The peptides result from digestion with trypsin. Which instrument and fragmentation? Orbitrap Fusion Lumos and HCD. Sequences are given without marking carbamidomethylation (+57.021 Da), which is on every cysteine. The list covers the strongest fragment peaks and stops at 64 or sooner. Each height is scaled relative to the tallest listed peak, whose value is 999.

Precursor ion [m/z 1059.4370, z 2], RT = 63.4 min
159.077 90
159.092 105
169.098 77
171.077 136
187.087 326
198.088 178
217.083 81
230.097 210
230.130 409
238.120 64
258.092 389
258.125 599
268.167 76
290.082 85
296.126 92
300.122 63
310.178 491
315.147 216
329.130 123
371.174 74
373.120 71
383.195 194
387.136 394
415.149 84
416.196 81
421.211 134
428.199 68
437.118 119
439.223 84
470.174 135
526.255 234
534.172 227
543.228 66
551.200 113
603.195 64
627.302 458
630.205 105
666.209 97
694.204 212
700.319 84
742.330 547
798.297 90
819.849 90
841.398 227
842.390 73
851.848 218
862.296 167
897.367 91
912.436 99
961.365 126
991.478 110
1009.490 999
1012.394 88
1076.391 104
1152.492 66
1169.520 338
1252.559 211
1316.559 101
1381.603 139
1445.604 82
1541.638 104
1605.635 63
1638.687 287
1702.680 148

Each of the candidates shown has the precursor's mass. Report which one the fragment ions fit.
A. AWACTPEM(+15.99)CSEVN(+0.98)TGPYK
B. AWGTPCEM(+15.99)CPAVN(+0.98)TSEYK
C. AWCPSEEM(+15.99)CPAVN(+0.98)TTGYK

Option: B; peptide: AWGTPCEM(+15.99)CPAVN(+0.98)TSEYK.

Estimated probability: 0.99
Fragment matches:
m/z 310.178: y2
m/z 439.223: y3
m/z 526.255: y4
m/z 627.302: y5
m/z 742.330: y6
m/z 841.398: y7
m/z 912.436: y8
m/z 1009.490: y9
m/z 1169.520: y10
m/z 1316.559: y11
m/z 1445.604: y12
m/z 1605.635: y13
m/z 1702.680: y14
m/z 851.848: y14²⁺
m/z 258.125: b2
m/z 315.147: b3
m/z 416.196: b4
m/z 421.211: y3-H2O
m/z 991.478: y9-H2O
m/z 1152.492: y10-NH3
m/z 1252.559: y11-CH4SO
m/z 1381.603: y12-CH4SO
m/z 1541.638: y13-CH4SO
m/z 1638.687: y14-CH4SO
m/z 819.849: y14-CH4SO²⁺
m/z 230.130: a2
m/z 159.077: int GT
m/z 169.098: int PA
m/z 217.083: int N(+0.98)T
m/z 230.097: int PC-CO
m/z 258.092: int PC
m/z 268.167: int PAV
m/z 290.082: int CE
m/z 329.130: int CPA
m/z 383.195: int PAVN(+0.98)
m/z 387.136: int PCE
m/z 428.199: int CPAV
m/z 437.118: int CEM(+15.99)
m/z 534.172: int PCEM(+15.99)
m/z 694.204: int PCEM(+15.99)C
m/z 159.092: imm. W